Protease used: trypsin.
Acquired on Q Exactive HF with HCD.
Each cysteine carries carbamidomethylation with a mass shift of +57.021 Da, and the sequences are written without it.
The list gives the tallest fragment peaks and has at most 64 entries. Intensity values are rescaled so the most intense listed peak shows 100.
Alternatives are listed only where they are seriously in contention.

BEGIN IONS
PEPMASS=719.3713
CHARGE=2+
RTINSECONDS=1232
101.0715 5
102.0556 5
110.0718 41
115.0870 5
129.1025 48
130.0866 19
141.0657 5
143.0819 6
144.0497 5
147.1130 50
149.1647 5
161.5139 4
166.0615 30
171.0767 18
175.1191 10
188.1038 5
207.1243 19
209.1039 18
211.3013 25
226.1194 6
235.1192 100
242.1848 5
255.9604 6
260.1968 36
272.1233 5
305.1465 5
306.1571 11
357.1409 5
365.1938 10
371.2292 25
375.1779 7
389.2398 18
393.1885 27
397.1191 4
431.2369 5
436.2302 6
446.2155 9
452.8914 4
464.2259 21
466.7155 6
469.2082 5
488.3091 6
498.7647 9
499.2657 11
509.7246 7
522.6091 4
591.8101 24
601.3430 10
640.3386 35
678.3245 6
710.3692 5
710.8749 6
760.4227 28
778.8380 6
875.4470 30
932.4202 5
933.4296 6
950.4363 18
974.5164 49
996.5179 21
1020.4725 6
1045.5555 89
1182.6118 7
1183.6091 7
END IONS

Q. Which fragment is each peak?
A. 102.06 -> imm E, 110.07 -> imm H, 129.10 -> y1-H2O, 130.09 -> y1-NH3, 141.07 -> b2-H2O, 147.11 -> y1, 207.12 -> int PH-CO, 209.10 -> int HA, 235.12 -> int PH, 242.18 -> y2-H2O, 260.20 -> y2, 272.12 -> int VDG, 306.16 -> int PHA, 365.19 -> a4, 371.23 -> y3-H2O, 375.18 -> b4-H2O, 389.24 -> y3, 393.19 -> b4, 436.23 -> a5, 446.22 -> b5-H2O, 464.23 -> b5, 466.72 -> b10-H2O²⁺, 488.31 -> y4, 591.81 -> y11²⁺, 640.34 -> y12²⁺, 678.32 -> b7, 710.37 -> precursor-H2O²⁺, 710.87 -> precursor-H2O²⁺ 13C, 760.42 -> y7, 875.45 -> y8, 932.42 -> b10-H2O, 933.43 -> b10-H2O 13C, 950.44 -> b10, 974.52 -> y9, 1045.56 -> y10, 1182.61 -> y11, 1183.61 -> y11 13C

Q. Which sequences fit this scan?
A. ASPHAVDGNTVELK
How sure: high, 99%
Competing matches: none

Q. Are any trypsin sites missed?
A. No site was missed.

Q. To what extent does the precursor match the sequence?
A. Computed m/z 719.3703, giving +1.5 ppm error.

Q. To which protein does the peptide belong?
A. Heterogeneous nuclear ribonucleoprotein A0 (HNRNPA0, Q13151), residues 67 to 80.

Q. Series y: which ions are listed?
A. y1, y2, y3, y4, y7, y8, y9, y10, y11 and y12.